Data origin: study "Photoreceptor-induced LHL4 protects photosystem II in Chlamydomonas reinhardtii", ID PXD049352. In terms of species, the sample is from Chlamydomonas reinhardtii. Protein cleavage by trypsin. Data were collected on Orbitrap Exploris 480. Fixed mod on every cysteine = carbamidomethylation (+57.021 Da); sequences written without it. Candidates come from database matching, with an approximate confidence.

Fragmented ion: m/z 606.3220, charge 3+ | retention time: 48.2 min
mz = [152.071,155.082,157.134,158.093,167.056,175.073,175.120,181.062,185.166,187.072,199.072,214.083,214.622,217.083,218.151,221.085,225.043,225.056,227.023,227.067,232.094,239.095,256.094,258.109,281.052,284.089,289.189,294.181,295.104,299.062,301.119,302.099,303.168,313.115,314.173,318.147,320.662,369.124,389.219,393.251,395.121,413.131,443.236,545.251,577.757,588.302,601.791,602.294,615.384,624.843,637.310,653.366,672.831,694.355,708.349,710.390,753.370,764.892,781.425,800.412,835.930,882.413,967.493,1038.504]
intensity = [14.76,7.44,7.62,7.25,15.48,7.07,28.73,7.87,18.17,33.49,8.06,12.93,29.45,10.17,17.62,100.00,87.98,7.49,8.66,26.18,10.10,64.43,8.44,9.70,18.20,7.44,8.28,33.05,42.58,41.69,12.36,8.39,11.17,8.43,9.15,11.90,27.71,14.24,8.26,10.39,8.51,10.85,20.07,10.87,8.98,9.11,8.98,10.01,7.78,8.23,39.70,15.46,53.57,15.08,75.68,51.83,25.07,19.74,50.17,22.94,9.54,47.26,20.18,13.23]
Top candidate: RRDPDTSSSSLAAALAAK 0.99
Formula: C74H129N25O28; Precursor mass error: +0.2 ppm; Organism: Chlamydomonas reinhardtii; Observed mass: 1815.944 Da; Order not shown by the fragments: R1-D3, P4-D5, T6-S10
Assignments: b3(2+) (214.62); y2 (218.15); y3 (289.19); b5(2+) (320.66); b10(2+) (545.25); b11(2+) (601.79); b11(2+) M+1 (602.29); y7 (615.38); b12(2+) (637.31); b13(2+) (672.83); b14(2+) (708.35); b15(2+) (764.89); b16(2+) (800.41); b17(2+) (835.93)
Probably co-isolated: SSGVEFYGPNR, 2+, precursor 606.79. Ions: b2 (175.07); y1 (175.12); b3 (232.09); y4 (443.24); y6 (753.37); y7 (882.41); y9 (1038.50)